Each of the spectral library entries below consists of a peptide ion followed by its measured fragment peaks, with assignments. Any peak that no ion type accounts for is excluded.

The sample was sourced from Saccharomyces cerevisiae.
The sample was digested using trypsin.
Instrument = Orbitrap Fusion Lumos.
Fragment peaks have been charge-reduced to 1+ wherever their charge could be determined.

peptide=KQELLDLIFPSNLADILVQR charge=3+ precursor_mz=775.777
199.18 / 5 [internal LL-CO],
227.17 / 5 [internal LL],
243.13 / 6 [internal EL],
281.12 / 4 [internal PSN-H2O],
299.14 / 8 [internal PSN],
342.20 / 5 [internal LLD],
402.25 / 10 [y3],
412.22 / 5 [internal PSNL],
484.28 / 4 [internal QELL],
499.29 / 5 [b4],
515.33 / 9 [y4],
612.37 / 5 [b5],
628.42 / 19 [y5],
727.40 / 21 [b6],
743.44 / 29 [y6],
814.48 / 62 [y7],
840.48 / 38 [b7],
925.58 / 4 [a8],
927.56 / 10 [y8],
953.57 / 52 [b8],
1041.61 / 11 [y9],
1100.63 / 89 [b9],
1128.64 / 25 [y10],
1208.67 / 6 [y11-NH3],
1225.69 / 100 [y11],
1372.76 / 33 [y12]
Confidence: 0.99

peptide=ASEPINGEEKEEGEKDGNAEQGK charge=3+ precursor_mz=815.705
183.15 / 9 [internal PI-CO],
199.07 / 2 [internal SE-H2O],
204.13 / 3 [y2],
209.09 / 2 [internal EP-H2O],
211.14 / 3 [internal PI],
217.08 / 1 [internal SE],
227.10 / 2 [internal EP],
270.11 / 6 [b3-H2O],
314.18 / 2 [y3-H2O],
315.17 / 3 [y3-NH3],
325.19 / 2 [internal PIN],
332.19 / 4 [y3],
367.16 / 1 [b4-H2O],
385.17 / 1 [b4],
461.24 / 2 [y4],
511.25 / 1 [internal PINGE],
532.27 / 2 [y5],
566.77 / 2 [y11^2],
646.32 / 1 [y6],
703.34 / 8 [y7],
751.35 / 2 [y14-NH3^2],
759.86 / 1 [y14^2],
818.37 / 8 [y8],
888.90 / 2 [y16^2],
908.90 / 1 [y17-NH3^2],
946.46 / 2 [y9],
1022.46 / 2 [y19-NH3^2],
1132.53 / 5 [y11],
1135.02 / 2 [y21-H2O^2],
1261.57 / 7 [y12],
1390.61 / 2 [y13],
1647.75 / 3 [y15],
1833.81 / 18 [y17],
1930.83 / 12 [y18-NH3],
1947.86 / 36 [y18],
2060.94 / 11 [y19],
2139.97 / 23 [y20-H2O],
2157.99 / 100 [y20],
2269.03 / 12 [y21-H2O],
2445.11 / 26 [p]
Confidence: 0.99